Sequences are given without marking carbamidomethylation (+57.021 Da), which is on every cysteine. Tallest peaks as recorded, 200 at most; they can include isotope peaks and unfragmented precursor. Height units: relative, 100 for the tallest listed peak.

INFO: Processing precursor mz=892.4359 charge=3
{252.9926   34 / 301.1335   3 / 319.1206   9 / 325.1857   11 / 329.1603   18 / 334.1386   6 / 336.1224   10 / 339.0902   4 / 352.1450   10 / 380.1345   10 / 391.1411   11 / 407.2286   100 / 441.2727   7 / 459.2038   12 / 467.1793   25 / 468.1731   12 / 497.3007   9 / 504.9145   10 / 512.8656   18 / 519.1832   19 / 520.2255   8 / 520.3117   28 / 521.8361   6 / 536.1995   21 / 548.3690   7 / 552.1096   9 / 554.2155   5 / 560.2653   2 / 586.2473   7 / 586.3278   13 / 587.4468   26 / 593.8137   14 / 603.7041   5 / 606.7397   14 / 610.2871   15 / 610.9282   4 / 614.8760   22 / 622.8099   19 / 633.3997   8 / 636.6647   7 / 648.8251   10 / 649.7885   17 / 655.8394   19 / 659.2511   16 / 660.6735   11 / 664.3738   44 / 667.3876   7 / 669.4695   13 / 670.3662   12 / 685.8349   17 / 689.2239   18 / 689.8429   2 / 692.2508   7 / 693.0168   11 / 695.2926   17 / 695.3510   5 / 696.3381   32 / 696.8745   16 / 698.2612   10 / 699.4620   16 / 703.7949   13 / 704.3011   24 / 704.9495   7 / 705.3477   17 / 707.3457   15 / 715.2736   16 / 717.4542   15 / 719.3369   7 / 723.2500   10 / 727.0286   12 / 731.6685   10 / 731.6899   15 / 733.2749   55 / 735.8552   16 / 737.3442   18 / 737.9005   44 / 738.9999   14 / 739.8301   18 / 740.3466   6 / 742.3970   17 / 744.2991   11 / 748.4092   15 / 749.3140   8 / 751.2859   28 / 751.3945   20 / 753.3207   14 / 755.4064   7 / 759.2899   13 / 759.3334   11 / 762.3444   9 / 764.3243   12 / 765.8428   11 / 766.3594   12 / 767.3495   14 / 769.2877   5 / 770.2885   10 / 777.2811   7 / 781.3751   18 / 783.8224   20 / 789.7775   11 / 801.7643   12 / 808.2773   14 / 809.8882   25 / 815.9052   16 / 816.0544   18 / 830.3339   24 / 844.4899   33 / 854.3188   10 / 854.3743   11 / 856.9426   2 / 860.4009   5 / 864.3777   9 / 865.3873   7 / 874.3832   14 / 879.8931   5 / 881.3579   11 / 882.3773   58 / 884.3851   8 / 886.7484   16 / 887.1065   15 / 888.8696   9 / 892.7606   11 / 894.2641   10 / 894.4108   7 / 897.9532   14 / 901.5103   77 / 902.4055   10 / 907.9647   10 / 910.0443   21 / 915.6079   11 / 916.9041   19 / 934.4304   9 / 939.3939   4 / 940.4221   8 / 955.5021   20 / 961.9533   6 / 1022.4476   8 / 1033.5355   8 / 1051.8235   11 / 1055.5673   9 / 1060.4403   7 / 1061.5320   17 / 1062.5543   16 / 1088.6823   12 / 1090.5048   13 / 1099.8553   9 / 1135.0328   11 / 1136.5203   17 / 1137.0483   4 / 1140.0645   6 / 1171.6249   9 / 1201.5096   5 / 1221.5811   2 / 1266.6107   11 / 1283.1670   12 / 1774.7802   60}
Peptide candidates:
1) DTYSSGSALGMMFGVGNVGPNLLPYK [0.90]
Modified residues: none | Molecular formula: C119H183N29O37S2 | Monoisotopic mass: 2674.2771 Da | Explained intensity: 28% | Cleavages seen: 14 of 25 | Source protein: Vacuolar protein sorting/targeting protein VPS10 (PEP1, P32319) | Protein positions: 1113-1138 | Organism: Saccharomyces cerevisiae
Ion assignments: internal PNL = 325.1857 | a3 = 352.1450 | y3 = 407.2286 | b4 = 467.1793 | y4 = 520.3117 | b5-H2O = 536.1995 | b5 = 554.2155 | y11++ = 586.3278 | y5 = 633.3997 | y13++ = 664.3738 | b7 = 698.2612 | y14++ = 737.9005 | b8-H2O = 751.2859 | b8 = 769.2877 | y7 = 844.4899 | b9-H2O = 864.3777 | b9-H2O isotope = 865.3873 | b9 = 882.3773 | precursor-NH3+++ = 886.7484 | y8 = 901.5103 | b10 = 939.3939 | y21++ = 1061.5320 | y23-NH3++ = 1140.0645 | y11 = 1171.6249 | y24-NH3++ = 1221.5811 | b18 = 1774.7802

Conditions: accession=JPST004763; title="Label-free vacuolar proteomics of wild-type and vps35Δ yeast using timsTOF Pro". Species sampled: Saccharomyces cerevisiae. Experimental condition: strain: BY4741; material: isolated vacuoles; genotype: vps35 deletion; time: stationary phase. Digestion was done with trypsin. MS/MS acquired on timsTOF Pro.